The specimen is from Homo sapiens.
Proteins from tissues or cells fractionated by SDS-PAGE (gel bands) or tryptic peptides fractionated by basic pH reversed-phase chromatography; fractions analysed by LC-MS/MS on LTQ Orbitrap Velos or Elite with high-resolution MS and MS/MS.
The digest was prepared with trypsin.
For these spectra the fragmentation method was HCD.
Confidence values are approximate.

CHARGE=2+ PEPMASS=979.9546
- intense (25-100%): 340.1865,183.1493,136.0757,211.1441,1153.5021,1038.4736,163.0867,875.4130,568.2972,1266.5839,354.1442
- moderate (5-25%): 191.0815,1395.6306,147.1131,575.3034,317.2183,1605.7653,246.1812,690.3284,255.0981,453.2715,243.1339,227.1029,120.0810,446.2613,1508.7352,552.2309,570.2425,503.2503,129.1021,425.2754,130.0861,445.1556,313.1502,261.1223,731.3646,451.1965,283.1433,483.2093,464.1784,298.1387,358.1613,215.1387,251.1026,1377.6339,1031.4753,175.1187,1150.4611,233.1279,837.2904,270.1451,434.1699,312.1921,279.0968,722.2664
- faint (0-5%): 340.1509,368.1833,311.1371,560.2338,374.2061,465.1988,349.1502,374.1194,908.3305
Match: [Carbamyl]-FYPLEIDYGQDEEAVK
Assignment confidence: 99%
Modifications: carbamylation on the N-terminus; Molecular formula: C89H127N19O31; Error: +0.1 ppm; Matched intensity: 83%; Species: Homo sapiens; Precursor neutral mass: 1957.895 Da; Order not shown by the fragments: G9-Q10
Identified fragments: 120.0810 [imm. F] | 129.1021 [y1-H2O] | 130.0861 [y1-NH3] | 136.0757 [imm. Y] | 147.1131 [y1] | 163.0867 [a1] | 183.1493 [PL-CO internal] | 191.0815 [b1] | 211.1441 [PL internal] | 215.1387 [LE-CO internal] | 233.1279 [YP-CO internal] | 243.1339 [LE internal] | 246.1812 [y2] | 251.1026 [DY-CO internal] | 261.1223 [YP internal] | 279.0968 [DY internal] | 317.2183 [y3] | 340.1509 [EID-H2O internal] | 340.1865 [PLE internal] | 349.1502 [YGQ internal] | 354.1442 [b2] | 358.1613 [EID internal] | 374.1194 [DEE internal] | 374.2061 [YPL internal] | 445.1556 [DEEA internal] | 446.2613 [y4] | 451.1965 [b3] | 453.2715 [PLEI internal] | 464.1784 [DYGQ internal] | 503.2503 [YPLE internal] | 568.2972 [PLEID internal] | 575.3034 [y5] | 690.3284 [y6] | 731.3646 [PLEIDY internal] | 875.4130 [y8] | 1038.4736 [y9] | 1153.5021 [y10] | 1266.5839 [y11] | 1395.6306 [y12] | 1605.7653 [y14]